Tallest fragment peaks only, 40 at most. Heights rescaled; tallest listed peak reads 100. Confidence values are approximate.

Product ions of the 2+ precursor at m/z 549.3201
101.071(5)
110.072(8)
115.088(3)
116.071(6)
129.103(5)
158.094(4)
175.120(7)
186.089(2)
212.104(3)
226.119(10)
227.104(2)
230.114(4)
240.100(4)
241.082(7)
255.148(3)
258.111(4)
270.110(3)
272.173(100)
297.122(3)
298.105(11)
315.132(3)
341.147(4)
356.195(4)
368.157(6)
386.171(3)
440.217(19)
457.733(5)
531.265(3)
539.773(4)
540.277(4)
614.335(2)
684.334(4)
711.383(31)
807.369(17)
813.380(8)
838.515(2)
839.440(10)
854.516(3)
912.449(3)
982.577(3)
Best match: AGKALKDAVQP (confidence 60%)
Interpreted peaks: 101.071 a2+; 116.071 y1+; 226.119 y2-H2O+; 227.104 y2-NH3+; 854.516 b9+; 982.577 b10+

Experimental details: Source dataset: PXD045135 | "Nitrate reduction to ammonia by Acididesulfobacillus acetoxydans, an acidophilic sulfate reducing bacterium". Species: Acididesulfobacillus acetoxydans. Proteolysis was carried out with trypsin. Data were collected with HCD fragmentation on Orbitrap Exploris 480.